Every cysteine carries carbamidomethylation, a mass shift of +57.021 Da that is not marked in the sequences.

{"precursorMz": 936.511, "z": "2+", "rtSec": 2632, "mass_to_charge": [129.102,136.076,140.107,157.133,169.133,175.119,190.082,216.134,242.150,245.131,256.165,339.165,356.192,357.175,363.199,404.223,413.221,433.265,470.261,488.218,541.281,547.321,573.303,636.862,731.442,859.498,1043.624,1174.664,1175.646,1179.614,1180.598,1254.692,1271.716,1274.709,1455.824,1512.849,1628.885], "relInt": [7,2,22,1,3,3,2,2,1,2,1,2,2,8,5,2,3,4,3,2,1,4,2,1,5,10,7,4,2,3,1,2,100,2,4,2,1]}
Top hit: INELMPK[Propionyl]YAPK[Propionyl]AASAR, 40%
Ion assignments:
| m/z | ion |
|---|---|
| 136.076 | Imm-Y |
| 175.119 | y1 |
| 245.131 | internal LM |
| 256.165 | internal K[Propionyl]A |
| 339.165 | b3-H2O |
| 357.175 | b3 |
| 404.223 | y4 |
| 413.221 | internal MPK[Propionyl] |
| 470.261 | b4 |
| 488.218 | internal NELM |
| 1174.664 | y10 |
| 1254.692 | y11-NH3 |
| 1271.716 | y11 |

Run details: The proteins had been digested by trypsin. Spectra from Q Exactive HF.